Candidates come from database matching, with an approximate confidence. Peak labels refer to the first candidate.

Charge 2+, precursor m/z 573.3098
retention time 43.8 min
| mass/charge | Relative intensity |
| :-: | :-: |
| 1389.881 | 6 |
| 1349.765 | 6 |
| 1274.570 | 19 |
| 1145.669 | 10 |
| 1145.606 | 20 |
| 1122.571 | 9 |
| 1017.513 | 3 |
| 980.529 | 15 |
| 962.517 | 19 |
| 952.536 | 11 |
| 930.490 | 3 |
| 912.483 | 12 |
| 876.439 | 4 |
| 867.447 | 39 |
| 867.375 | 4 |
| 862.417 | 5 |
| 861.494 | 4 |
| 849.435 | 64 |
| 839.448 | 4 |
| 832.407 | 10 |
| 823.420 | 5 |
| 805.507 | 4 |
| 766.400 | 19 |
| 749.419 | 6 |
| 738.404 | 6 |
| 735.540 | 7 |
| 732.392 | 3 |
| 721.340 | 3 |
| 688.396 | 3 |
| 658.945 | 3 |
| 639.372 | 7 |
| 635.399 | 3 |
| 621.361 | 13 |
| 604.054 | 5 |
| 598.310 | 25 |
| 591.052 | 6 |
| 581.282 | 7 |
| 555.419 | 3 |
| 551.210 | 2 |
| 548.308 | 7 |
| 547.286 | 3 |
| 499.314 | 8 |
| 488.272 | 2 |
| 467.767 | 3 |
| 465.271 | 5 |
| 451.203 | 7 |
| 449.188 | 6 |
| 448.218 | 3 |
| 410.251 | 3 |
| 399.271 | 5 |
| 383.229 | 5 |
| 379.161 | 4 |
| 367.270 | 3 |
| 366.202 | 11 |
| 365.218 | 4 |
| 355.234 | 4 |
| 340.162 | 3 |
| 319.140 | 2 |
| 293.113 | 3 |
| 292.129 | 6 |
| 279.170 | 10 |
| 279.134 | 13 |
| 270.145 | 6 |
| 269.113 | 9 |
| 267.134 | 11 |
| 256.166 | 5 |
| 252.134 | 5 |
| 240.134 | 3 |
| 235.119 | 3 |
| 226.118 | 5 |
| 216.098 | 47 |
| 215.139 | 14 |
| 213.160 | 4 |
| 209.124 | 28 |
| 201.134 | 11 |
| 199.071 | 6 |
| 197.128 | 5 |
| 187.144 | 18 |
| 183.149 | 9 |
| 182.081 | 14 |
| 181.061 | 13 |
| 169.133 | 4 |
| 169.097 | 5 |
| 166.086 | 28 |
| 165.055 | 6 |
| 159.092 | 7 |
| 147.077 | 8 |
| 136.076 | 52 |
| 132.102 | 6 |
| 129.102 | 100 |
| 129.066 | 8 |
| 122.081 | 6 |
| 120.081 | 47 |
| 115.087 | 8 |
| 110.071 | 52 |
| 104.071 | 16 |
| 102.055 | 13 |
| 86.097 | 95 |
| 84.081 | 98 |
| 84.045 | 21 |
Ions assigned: 166.086 = y1, 279.170 = y2, 548.308 = y5, 1017.513 = y9, 598.310 = b5, 766.400 = b7, 867.447 = b8, 980.529 = b9, 581.282 = b5-NH3, 849.435 = b8-H2O, 962.517 = b9-H2O, 738.404 = a7, 839.448 = a8, 952.536 = a9, 1145.606 = p, 252.134 = int PAT-H2O, 270.145 = int PAT, 383.229 = int PATL, 84.081 = imm. K-NH3, 86.097 = imm. L/I, 110.071 = imm. H, 120.081 = imm. F
Top candidate: KAFNHPATLF
Certainty: very high, 99%
Mods: none | Elemental formula: C55H80N14O13 | Precursor error: +1.8 ppm | Explained intensity: 45% | Backbone bonds with an ion: 5 of 9 | Precursor neutral mass: 1144.605 Da

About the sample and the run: Species in the dataset: Homo sapiens and Human immunodeficiency virus 1. Sample details: strain: CD4.221-C*12:02; material: B lymphoblastoid cells; treatment: HIV-1 NL4-3 PolV472A infection; genotype: virus Pol V472A mutant; time: 3 days post infection; extract: HLA class I peptides (W6/32 immunoprecipitation); fraction: odd fraction pool. Measurement was carried out with no protease digestion. The spectra were recorded on Q Exactive HF.